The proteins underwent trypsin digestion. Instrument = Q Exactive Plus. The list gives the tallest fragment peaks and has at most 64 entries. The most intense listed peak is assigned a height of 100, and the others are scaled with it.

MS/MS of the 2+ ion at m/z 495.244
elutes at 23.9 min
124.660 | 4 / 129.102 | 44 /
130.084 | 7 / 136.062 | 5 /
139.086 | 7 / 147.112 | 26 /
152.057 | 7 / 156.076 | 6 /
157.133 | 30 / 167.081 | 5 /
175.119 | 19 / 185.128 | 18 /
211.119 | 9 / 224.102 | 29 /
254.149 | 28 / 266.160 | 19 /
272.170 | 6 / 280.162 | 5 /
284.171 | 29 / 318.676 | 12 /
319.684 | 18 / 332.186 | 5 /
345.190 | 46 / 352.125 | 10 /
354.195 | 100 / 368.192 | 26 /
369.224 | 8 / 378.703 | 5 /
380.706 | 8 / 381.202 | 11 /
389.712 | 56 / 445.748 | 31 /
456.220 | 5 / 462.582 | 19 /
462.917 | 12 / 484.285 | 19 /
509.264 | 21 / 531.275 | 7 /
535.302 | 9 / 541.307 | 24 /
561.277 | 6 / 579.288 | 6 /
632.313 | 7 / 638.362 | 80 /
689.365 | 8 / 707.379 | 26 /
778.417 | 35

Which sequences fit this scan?
IAS[Phospho]PGTVHK
P(correct): 0.99
Other candidates: n/a

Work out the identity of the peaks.
354.195 y7-H3PO4^2+, 638.362 y6, 389.712 y8-H3PO4^2+, 129.102 y1-H2O, 778.417 y8-H3PO4, 157.133 a2, 284.171 y2, 254.149 b3-H3PO4, 147.112 y1, 707.379 y7-H3PO4, 541.307 y5, 266.160 y2-H2O, 484.285 y4, 185.128 b2, 319.684 y6^2+, 352.125 b3

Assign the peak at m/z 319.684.
Ion y6^2+ is the peak at m/z 319.684: the last 6 residues (PGTVHK), charge 2+.

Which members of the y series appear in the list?
y1, y2, y4, y5 and y6.